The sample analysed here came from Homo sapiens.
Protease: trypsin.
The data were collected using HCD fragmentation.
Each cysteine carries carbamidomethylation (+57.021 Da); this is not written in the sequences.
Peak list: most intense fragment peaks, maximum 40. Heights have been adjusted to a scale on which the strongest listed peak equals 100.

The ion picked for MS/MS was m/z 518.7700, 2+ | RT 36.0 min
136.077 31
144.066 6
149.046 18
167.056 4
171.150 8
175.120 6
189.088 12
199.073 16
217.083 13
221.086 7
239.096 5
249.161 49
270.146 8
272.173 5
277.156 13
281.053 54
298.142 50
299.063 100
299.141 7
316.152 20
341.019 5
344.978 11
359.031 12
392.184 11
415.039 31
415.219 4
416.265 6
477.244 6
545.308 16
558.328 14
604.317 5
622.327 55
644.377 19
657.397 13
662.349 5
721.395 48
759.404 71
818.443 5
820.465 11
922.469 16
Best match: DTVVGTM(ox)GLK (0.90)
Modifications: oxidation on M7; Chemical formula: C43H77N11O16S; Monoisotopic mass: 1035.5270 Da; Matched intensity: 33%; Bonds covered: 3 of 9; Protein: NAD-dependent protein deacylase sirtuin-6 (SIRT6, Q8N6T7); Residues: 151-160; Observed mass: 1035.525 Da; Order not shown by the fragments: D1-T2, G5-K10
Peak annotations:
y6: 622.33
y7: 721.40
y8: 820.47
b2: 217.08
b3: 316.15
b4: 415.22
y6-64: 558.33
y6-18: 604.32
y7-64: 657.40
b2-18: 199.07
b3-18: 298.14
a2: 189.09